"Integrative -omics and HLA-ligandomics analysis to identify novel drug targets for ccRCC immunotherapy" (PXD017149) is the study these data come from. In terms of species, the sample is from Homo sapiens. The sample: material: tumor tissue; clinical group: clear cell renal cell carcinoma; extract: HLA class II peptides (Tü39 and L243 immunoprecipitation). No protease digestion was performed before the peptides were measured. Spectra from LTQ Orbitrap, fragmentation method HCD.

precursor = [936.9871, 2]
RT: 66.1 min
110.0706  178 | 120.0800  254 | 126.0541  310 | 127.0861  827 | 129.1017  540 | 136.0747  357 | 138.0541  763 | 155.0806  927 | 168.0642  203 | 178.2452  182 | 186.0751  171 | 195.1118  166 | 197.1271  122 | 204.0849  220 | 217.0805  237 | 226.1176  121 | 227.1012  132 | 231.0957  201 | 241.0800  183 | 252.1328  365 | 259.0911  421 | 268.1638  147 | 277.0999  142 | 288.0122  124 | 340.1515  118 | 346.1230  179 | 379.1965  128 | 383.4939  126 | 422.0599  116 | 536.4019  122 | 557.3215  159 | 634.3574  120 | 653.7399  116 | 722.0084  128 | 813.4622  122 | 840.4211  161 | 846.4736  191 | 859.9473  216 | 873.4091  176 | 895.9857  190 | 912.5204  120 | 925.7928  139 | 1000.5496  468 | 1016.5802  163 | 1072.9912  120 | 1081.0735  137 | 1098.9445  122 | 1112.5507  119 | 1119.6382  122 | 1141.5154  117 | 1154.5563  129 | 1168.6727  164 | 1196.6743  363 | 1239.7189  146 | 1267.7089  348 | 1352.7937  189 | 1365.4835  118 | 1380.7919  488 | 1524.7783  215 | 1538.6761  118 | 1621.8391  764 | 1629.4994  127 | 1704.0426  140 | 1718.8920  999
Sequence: GPPPPLRVGEPVALSEEE
Conf.: 90%
Close rivals: none in contention
Formula: C83H133N21O28 | Monoisotopic mass: 1871.9629 Da | Explained intensity: 53% | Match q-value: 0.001 | Source protein: Splicing factor 3B subunit 2 (SF3B2, Q13435) | Taxon: Homo sapiens | Order not fixed by the main ion series: G1-P2, P5-E10, P11-V12, S15-E16
Identified fragments:
110.0706  178 ? | 120.0800  254 ? | 126.0541  310 ? | 127.0861  827 a2 | 129.1017  540 ? | 136.0747  357 ? | 138.0541  763 ? | 155.0806  927 b2 | 168.0642  203 ? | 178.2452  182 ? | 186.0751  171 ? | 195.1118  166 internal PP | 197.1271  122 internal PV | 204.0849  220 ? | 217.0805  237 internal SE | 226.1176  121 ? | 227.1012  132 internal EP | 231.0957  201 ? | 241.0800  183 ? | 252.1328  365 b3 | 259.0911  421 y2-H2O | 268.1638  147 internal PVA | 277.0999  142 y2 | 288.0122  124 ? | 340.1515  118 ? | 346.1230  179 internal SEE | 379.1965  128 ? | 383.4939  126 ? | 422.0599  116 ? | 536.4019  122 ? | 557.3215  159 ? | 634.3574  120 b13++ | 653.7399  116 ? | 722.0084  128 ? | 813.4622  122 ? | 840.4211  161 ? | 846.4736  191 ? | 859.9473  216 y16++ | 873.4091  176 y8 | 895.9857  190 ? | 912.5204  120 ? | 925.7928  139 ? | 1000.5496  468 b10 | 1016.5802  163 ? | 1072.9912  120 ? | 1081.0735  137 ? | 1098.9445  122 ? | 1112.5507  119 ? | 1119.6382  122 ? | 1141.5154  117 ? | 1154.5563  129 ? | 1168.6727  164 a12 | 1196.6743  363 b12 | 1239.7189  146 a13 | 1267.7089  348 b13 | 1352.7937  189 a14 | 1365.4835  118 ? | 1380.7919  488 b14 | 1524.7783  215 y14 | 1538.6761  118 ? | 1621.8391  764 y15 | 1629.4994  127 ? | 1704.0426  140 ? | 1718.8920  999 y16